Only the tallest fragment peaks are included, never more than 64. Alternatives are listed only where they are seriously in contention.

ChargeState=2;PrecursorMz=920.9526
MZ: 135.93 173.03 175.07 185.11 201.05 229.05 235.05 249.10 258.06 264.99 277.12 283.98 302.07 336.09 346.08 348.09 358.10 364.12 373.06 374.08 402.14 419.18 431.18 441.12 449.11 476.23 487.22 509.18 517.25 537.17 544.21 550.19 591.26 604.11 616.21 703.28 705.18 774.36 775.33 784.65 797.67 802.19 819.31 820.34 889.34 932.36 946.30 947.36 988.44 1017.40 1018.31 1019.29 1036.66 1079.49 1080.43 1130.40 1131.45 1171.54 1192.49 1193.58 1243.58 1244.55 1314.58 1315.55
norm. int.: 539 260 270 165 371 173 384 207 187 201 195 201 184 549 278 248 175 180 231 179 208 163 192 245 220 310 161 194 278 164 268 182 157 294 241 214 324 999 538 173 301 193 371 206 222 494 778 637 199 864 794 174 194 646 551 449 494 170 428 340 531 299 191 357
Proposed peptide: AEGDYLLFLNNDTEVK
Confidence in the match: very high
Other possibilities: -
Modified residues: none | Molecular formula: C82H125N19O29 | Matched intensity: 29% | Bond coverage: 10 of 15 | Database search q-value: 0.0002 | Source protein: Glycosyl transferase, family 2 (Tery_2707, Q111C8) | Observed mass: 1839.891 Da | Order not shown by the fragments: A1-E2, Y5-L6, T13-K16
Ion assignments:
ion	m/z
Imm-Y	135.93
a2	173.03
b2	201.05
y2-17	229.05
b3	258.06
y3-17	358.10
b4	373.06
y4	476.23
y5	591.26
y6	705.18
y7-17	802.19
y7	819.31
y7 13C	820.34
y8	932.36
y9	1079.49
y9 13C	1080.43
y10	1192.49
y10 13C	1193.58

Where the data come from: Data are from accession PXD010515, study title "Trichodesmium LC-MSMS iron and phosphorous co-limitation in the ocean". The sample was taken from Trichodesmium erythraeum IMS101. Sample details: strain: IMS101. The sample was digested using trypsin. Spectra from Orbitrap Fusion. The fragment scans are low resolution (about ±0.5 m/z).